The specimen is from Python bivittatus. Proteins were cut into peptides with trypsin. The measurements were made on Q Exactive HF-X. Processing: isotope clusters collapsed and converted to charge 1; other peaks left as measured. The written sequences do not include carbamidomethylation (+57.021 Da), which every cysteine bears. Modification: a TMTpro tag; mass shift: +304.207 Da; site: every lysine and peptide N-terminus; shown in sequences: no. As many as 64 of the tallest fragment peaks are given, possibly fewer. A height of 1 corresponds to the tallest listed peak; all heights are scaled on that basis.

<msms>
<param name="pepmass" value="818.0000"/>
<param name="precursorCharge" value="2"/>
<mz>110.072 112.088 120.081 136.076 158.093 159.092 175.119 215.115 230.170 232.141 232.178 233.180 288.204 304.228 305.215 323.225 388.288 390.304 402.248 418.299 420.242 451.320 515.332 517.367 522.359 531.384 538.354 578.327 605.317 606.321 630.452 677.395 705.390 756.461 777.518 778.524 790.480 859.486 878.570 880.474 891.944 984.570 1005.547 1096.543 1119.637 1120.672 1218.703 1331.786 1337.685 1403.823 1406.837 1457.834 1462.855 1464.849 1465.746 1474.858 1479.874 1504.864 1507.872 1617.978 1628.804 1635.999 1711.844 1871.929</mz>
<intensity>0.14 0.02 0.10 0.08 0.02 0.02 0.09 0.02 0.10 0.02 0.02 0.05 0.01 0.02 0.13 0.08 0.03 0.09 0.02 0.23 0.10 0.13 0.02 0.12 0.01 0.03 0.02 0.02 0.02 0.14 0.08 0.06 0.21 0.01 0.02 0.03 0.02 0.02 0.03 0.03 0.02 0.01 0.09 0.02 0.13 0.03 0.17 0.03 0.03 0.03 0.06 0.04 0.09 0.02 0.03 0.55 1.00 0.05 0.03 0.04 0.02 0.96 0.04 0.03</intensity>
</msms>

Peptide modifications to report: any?
None.

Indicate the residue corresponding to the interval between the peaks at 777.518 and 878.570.
The gap comes to 101.052. The residue that fits is threonine (T), residue mass 101.048.

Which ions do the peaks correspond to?
y1 175.119, y2 232.141, y4 402.248, y5 515.332, y9 1005.547, b1 418.299, b2 517.367, b3 630.452, b4 777.518, b5 878.570, b7 1120.672, y1-NH3 158.093, y2-NH3 215.115, a1 390.304, imm(R-NH3) 112.088, imm(F) 120.081, cleaved tag 305.215

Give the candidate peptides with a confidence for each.
LVIFTNQLGIGR
Assignment confidence: confident, 99%
Competing matches: none

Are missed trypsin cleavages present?
Missed cleavages: none.